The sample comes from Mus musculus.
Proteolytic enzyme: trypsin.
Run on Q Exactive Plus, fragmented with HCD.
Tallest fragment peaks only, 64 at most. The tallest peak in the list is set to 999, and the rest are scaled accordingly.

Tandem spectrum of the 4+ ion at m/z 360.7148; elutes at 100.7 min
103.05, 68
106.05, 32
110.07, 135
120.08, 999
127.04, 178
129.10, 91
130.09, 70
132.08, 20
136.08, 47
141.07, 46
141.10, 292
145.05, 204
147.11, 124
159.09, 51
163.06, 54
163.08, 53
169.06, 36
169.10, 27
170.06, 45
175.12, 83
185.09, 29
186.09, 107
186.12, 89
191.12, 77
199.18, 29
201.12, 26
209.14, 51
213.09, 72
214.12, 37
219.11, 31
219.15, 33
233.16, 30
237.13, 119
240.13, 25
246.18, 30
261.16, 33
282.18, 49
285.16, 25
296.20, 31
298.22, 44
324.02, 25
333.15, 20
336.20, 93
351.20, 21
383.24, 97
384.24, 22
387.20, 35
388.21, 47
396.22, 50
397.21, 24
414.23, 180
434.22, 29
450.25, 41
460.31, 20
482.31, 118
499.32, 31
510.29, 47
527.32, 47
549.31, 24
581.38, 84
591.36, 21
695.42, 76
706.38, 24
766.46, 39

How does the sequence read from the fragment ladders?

Converting the precursor at m/z 360.7148 (4+) to neutral mass gives 1438.830 Da.

y series | from C-terminus | start H2O + H+ (19.018):
y1 147.11: +128.09 = K
y2 246.18: +99.07 = V
y3 383.24: +137.06 = H
y4 482.31: +99.07 = V
y5 581.38: +99.07 = V
y6 695.42: +114.04 = N
y7 766.46: +71.04 = A
Intact peptide (MH+) less the final y ion: 673.38 = a gap, left open

Here is the b series, read from the N-terminus and starting from a proton (1.007):
b1 186.12: +185.11 = K with the terminal +57.02
b3 414.23: +228.11 = a gap that could be D + L/I, or E + V, or M + P
b4 527.32: +113.09 = L/I

b 527.32 plus y 766.46 differs from the neutral mass plus two protons by 147.06 = F

Putting the steps together: (cam)-K[gap 228.11]LFANVVHVK. This is not a full sequence. Read L as L or I.

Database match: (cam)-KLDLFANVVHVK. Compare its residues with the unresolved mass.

228.11: LD, 228.111 by calculation
Whole peptide: calculated 1438.830 Da, measured 1438.830.

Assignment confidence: 85%
Peak annotations:
110.07: imm(H)
120.08: imm(F)
129.10: y1-H2O
130.09: y1-NH3
141.10: b2-H2O²⁺
147.11: y1
186.09: int(AN)
186.12: b1
191.12: int(FA-CO)
209.14: int(VH-CO)
214.12: int(NV)
219.11: int(FA)
237.13: int(VH)
246.18: y2
282.18: b2-NH3
285.16: int(ANV)
333.15: int(FAN)
336.20: int(VVH)
383.24: y3
396.22: b3-H2O
397.21: b3-NH3
414.23: b3
450.25: int(NVVH)
482.31: y4
499.32: a4
510.29: b4-NH3
527.32: b4
581.38: y5
695.42: y6
766.46: y7